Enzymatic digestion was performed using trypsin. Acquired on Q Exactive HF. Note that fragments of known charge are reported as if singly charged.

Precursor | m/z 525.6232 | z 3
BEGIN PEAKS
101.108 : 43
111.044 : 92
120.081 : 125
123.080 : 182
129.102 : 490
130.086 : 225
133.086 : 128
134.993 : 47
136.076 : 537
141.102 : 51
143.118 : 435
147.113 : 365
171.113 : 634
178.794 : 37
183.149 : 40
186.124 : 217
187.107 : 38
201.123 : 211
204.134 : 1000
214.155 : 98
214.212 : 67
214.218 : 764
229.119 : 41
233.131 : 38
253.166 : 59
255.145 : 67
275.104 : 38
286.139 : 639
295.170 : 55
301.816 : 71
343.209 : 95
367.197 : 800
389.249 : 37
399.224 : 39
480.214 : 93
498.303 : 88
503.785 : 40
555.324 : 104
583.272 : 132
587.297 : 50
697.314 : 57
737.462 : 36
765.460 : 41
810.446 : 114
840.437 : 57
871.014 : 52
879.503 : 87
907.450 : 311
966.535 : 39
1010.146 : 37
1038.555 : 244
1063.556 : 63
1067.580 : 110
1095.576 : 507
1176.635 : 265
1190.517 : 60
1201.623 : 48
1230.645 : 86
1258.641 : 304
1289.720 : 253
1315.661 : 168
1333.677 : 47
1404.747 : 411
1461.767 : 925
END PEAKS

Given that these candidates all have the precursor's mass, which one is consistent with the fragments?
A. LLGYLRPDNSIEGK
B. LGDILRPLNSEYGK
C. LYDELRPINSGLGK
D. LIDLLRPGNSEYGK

B (LGDILRPLNSEYGK).

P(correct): 99%
Peaks accounted for:
* 147.113 = y1
* 204.134 = y2
* 367.197 = y3
* 583.272 = y5
* 697.314 = y6
* 907.450 = y8
* 1063.556 = y9
* 1176.635 = y10
* 1289.720 = y11
* 1404.747 = y12
* 1461.767 = y13
* 171.113 = b2
* 286.139 = b3
* 399.224 = b4
* 765.460 = b7
* 129.102 = y1-H2O
* 130.086 = y1-NH3
* 186.124 = y2-H2O
* 187.107 = y2-NH3
* 143.118 = a2
* 737.462 = a7
* 201.123 = internal-DI-CO
* 229.119 = internal-DI
* 498.303 = internal-DILR
* 101.108 = immonium K
* 136.076 = immonium Y